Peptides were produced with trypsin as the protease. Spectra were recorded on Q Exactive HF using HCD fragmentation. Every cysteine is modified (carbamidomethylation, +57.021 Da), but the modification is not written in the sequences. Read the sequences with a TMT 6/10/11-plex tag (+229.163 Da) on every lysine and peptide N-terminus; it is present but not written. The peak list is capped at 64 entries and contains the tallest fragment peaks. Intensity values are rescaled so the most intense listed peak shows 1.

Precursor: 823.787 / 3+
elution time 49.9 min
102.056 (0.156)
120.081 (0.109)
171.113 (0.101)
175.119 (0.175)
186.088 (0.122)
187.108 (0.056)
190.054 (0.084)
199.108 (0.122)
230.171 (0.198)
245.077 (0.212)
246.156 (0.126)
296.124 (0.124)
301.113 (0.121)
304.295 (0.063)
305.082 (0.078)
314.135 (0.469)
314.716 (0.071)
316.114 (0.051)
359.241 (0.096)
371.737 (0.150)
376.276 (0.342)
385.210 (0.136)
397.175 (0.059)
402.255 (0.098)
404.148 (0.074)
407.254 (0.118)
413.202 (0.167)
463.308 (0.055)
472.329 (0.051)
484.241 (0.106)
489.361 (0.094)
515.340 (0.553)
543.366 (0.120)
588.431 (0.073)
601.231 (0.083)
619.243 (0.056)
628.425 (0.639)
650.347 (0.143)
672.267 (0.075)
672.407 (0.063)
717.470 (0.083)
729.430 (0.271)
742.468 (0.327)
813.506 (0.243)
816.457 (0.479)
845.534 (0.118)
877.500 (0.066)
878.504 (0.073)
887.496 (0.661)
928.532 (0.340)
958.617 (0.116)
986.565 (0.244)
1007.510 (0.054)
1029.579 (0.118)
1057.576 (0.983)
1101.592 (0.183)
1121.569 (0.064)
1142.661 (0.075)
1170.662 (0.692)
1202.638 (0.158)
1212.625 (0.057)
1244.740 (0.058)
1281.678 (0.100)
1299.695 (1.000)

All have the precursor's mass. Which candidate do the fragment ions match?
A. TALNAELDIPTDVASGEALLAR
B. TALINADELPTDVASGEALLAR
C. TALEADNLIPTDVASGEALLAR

Best fit: B
Matches among the b and y ions: 18 for A, 22 for B and 18 for C.

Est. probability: 0.99
Ions assigned: 175.119: y1 +R, 246.156: y2 +A, 359.241: y3 +L, 472.329: y4 +L, 543.366: y5 +A, 672.407: y6 +E, 729.430: y7 +G, 816.457: y8 +S, 887.496: y9 +A, 986.565: y10 +V, 1101.592: y11 +D, 1202.638: y12 +T, 1299.695: y13 +P, 650.347: y13(2+), 402.255: b2 +TA, 515.340: b3 +L, 628.425: b4 +I, 742.468: b5 +N, 813.506: b6 +A, 928.532: b7 +D, 1057.576: b8 +E, 1170.662: b9 +L, 1281.678: y13-H2O, 1029.579: a8, 1142.661: a9, 171.113: internal VA, 186.088: internal NA, 199.108: internal PT, 245.077: internal DE, 296.124: internal PTD-H2O, 301.113: internal NAD, 314.135: internal PTD, 316.114: internal ADE, 413.202: internal PTDV, 484.241: internal PTDVA, 102.056: immonium E, 230.171: whole tag